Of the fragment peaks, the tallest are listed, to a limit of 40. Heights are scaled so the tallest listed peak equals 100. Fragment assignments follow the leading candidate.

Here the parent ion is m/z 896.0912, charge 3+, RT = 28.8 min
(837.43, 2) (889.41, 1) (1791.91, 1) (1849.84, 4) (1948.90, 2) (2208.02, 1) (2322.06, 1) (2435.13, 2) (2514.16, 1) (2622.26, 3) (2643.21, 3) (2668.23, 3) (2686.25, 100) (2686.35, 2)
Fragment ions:
mz,ion
1849.84,y17
1948.90,y18
2208.02,y20
2322.06,y21
2435.13,y22
837.43,b8
2514.16,y23-H2O
2686.25,p
Assignment: AT(-h2o)PLNC(cam)VVPLGSPLNHGC(cam)GTM(ox)YSSR - 35%

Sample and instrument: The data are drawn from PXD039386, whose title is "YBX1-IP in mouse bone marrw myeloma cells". The sample is from Mus musculus. Conditions of this sample: material: bone marrow myeloma cells; treatment: immunoprecipitation with anti-YBX1 antibody; extract: YBX1 immunoprecipitate, in-gel trypsin digest. For digestion, trypsin was used. Acquired on Q Exactive HF with CID.